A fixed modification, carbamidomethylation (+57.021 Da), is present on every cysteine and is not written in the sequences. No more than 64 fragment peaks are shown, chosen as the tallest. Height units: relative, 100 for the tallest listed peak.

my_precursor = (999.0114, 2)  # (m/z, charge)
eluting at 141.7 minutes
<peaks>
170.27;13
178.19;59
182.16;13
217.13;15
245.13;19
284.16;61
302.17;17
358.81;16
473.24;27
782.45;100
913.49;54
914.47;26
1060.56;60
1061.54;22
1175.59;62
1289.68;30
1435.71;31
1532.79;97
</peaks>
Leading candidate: TSIYPFLDFMPSPQVVR (0.90)
Monoisotopic mass: 1996.0128 Da
Matched intensity: 71%
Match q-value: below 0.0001
Precursor neutral mass: 1996.008 Da
Annotated peaks:
<peaks>
170.27;13 <?>
178.19;59 <?>
182.16;13 <?>
217.13;15 <internal PF-CO>
245.13;19 <internal PF>
284.16;61 <b3-H2O>
302.17;17 <b3>
358.81;16 <?>
473.24;27 <internal PFLD>
782.45;100 <y7>
913.49;54 <y8>
914.47;26 <?>
1060.56;60 <y9>
1061.54;22 <?>
1175.59;62 <y10>
1289.68;30 <?>
1435.71;31 <?>
1532.79;97 <y13>
</peaks>

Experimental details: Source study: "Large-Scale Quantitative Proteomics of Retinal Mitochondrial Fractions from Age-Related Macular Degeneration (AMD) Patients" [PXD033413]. Taxon: Homo sapiens. Recorded for this sample: material: retinal pigment epithelium, organelle-enriched fraction; clinical group: early AMD (Minnesota Grading System stage 2). Digested with trypsin. Data were collected on Orbitrap Fusion Lumos.